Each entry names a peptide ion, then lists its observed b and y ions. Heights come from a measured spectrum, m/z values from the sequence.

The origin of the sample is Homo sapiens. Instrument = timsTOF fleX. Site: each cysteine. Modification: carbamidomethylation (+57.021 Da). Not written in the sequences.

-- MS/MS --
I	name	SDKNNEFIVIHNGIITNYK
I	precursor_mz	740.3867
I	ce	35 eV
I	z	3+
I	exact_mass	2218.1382
质荷比          相对强度         归属
636.359      58           y11(2+)
835.358      25           b7
887.978      27           y15(2+)
922.499      19           y8
944.999      100          y16(2+)
948.442      9            b8
955.492      31           b17(2+)
1009.047     55           y17(2+)
1037.024     9            b18(2+)
1047.510     37           b9
1059.558     32           y9
1160.595     33           b10
1172.642     39           y10

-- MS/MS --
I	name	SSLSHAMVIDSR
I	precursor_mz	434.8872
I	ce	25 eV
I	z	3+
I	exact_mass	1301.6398
质荷比          相对强度         归属
714.324      71           b7
791.408      54           y7
813.392      100          b8
928.467      95           y8
1015.499     68           y9

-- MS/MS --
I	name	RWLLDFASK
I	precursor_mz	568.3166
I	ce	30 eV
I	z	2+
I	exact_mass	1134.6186
质荷比          相对强度         归属
567.277      73           y5
831.451      22           b6
902.488      82           b7
979.525      53           y8
989.520      100          b8

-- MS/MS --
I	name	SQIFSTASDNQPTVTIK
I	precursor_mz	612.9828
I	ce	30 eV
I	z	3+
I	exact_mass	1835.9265
质荷比          相对强度         归属
563.282      49           b5
735.367      18           b7
822.399      41           b8
900.515      85           y8
937.426      66           b9
1015.542     100          y9
1102.574     22           y10

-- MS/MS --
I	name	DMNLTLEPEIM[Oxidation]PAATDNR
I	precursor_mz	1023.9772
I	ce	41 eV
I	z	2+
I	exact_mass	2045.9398
质荷比          相对强度         归属
575.249      100          b5
688.333      74           b6
891.399      50           y8
1004.483     19           y9
1043.471     30           b9
1230.578     35           y11

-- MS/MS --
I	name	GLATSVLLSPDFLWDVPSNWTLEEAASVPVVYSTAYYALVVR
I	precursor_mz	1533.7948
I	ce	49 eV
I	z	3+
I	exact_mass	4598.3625
质荷比          相对强度         归属
755.466      24           b8
842.498      66           b9
883.504      100          y7
893.991      47           y16(2+)
954.541      43           y8
965.028      27           y18(2+)
1055.588     38           y9
1094.070     57           y20(2+)
1142.620     11           y10
1492.774     13           y27(2+)
1500.810     83           b14

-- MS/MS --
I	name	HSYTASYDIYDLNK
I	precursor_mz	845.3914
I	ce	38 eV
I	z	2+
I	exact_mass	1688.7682
质荷比          相对强度         归属
925.369      59           b8
1038.453     88           b9
1043.504     100          y8
1130.536     39           y9
1201.573     17           y10

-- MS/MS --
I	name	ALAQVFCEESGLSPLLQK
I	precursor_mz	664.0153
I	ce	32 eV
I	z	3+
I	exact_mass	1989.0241
质荷比          相对强度         归属
630.361      100          b6
855.530      15           y8
919.434      16           b8
942.562      30           y9
1071.604     37           y10
1192.530     37           b11

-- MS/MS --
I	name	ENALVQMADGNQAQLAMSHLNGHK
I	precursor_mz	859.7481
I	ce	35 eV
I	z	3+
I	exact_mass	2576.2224
质荷比          相对强度         归属
857.419      84           b8
860.913      68           y16(2+)
896.431      16           y17(2+)
923.452      35           y8
961.952      100          y18(2+)
972.445      19           b9
994.489      18           y9
1025.981     65           y19(2+)
1029.467     74           b10
1075.515     97           y20(2+)
1107.573     16           y10
1132.057     61           y21(2+)

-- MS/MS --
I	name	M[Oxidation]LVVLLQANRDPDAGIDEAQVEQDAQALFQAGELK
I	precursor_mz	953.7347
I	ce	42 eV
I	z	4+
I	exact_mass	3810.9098
质荷比          相对强度         归属
776.911      73           b14(2+)
813.490      13           b7
861.964      55           b16(2+)
884.527      11           b8
905.509      100          y8
919.477      26           b17(2+)
923.471      68           y17(2+)
976.546      93           y9
983.999      51           b18(2+)
987.992      69           y18(2+)
998.570      50           b9
1019.517     39           b19(2+)
1083.547     46           b20(2+)
1104.605     31           y10
1175.642     12           y11
1197.602     16           b22(2+)
1269.698     71           b11
1354.663     54           b25(2+)

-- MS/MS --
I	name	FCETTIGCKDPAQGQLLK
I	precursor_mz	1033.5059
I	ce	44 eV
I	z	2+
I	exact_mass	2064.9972
质荷比          相对强度         归属
854.509      95           y8
969.380      100          b8
969.536      58           y9
1097.475     76           b9
1097.631     79           y10

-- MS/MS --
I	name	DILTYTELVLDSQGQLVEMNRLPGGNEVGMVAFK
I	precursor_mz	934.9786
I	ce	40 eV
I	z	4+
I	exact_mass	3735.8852
质荷比          相对强度         归属
707.361      76           b6
836.404      66           b7
924.958      98           y17(2+)
949.488      66           b8
974.493      100          y18(2+)
1031.035     78           y19(2+)
1048.556     86           b9
1123.575     76           y21(2+)
1187.604     17           y22(2+)

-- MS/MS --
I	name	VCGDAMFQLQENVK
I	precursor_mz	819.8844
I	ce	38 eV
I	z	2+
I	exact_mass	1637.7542
质荷比          相对强度         归属
432.155      63           b4
858.468      15           y7
909.359      78           b8
1005.536     100          y8
1022.443     39           b9
1136.577     43           y9
1150.502     32           b10
1207.614     27           y10

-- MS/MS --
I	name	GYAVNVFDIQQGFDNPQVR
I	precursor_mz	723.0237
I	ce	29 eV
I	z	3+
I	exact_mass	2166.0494
质荷比          相对强度         归属
831.915      43           y14(2+)
866.404      83           b8
875.437      62           y7
888.937      50           y15(2+)
932.458      45           y8
938.471      96           y16(2+)
973.990      45           y17(2+)
979.488      100          b9
1055.521     28           y18(2+)
1060.517     27           y9
1107.547     29           b10